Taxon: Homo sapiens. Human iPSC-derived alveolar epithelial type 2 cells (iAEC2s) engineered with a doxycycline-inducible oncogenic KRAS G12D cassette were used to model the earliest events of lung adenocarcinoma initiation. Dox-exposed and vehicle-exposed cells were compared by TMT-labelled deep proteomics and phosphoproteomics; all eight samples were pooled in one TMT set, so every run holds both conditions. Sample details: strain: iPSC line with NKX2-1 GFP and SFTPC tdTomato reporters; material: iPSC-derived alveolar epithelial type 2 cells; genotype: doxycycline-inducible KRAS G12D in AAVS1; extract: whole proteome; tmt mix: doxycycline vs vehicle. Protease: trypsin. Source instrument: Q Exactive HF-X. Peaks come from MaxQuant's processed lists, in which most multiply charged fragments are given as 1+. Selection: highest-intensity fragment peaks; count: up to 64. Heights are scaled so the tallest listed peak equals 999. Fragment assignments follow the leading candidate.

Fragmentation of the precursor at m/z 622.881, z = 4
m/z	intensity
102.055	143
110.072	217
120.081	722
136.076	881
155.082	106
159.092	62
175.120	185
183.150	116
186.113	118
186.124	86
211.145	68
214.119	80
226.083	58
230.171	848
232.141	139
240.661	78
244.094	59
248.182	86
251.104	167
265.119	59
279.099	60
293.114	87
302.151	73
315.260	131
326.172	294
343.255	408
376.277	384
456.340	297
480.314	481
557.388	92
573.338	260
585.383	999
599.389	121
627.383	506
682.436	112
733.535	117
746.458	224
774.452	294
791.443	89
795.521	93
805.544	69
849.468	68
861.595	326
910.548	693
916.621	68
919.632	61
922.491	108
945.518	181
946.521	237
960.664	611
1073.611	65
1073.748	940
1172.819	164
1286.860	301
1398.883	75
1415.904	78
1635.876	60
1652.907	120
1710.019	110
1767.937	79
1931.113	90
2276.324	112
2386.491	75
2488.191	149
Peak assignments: 376.277 [y1] | 733.535 [y2] | 861.595 [y3] | 960.664 [y4] | 1073.748 [y5] | 1172.819 [y6] | 1286.860 [y7] | 1415.904 [y8] | 343.255 [b1] | 456.340 [b2] | 585.383 [b3] | 682.436 [b4] | 795.521 [b5] | 910.548 [b6] | 1073.611 [b7] | 1398.883 [y8-NH3] | 315.260 [a1] | 557.388 [a3] | 183.150 [int PL-CO] | 186.124 [int NV-CO] | 211.145 [int PL] | 214.119 [int NV] | 226.083 [int EN-H2O] | 244.094 [int EN] | 251.104 [int DY-CO] | 265.119 [int YE-CO] | 279.099 [int DY] | 293.114 [int YE] | 326.172 [int PLD] | 102.055 [immonium E] | 136.076 [immonium Y] | 230.171 [intact tag]
Call: [TMT6plex]-LIEPLDYENVIVQK[TMT6plex]K[TMT6plex], very strong, 99%
Mods: a TMT 6/10/11-plex tag on the N-terminus, a TMT 6/10/11-plex tag on K14 and a TMT 6/10/11-plex tag on K15 | Theoretical neutral mass: 2487.4921 Da | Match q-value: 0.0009 | Protein: Dedicator of cytokinesis protein 9 (DOCK9, Q9BZ29) | Organism: Homo sapiens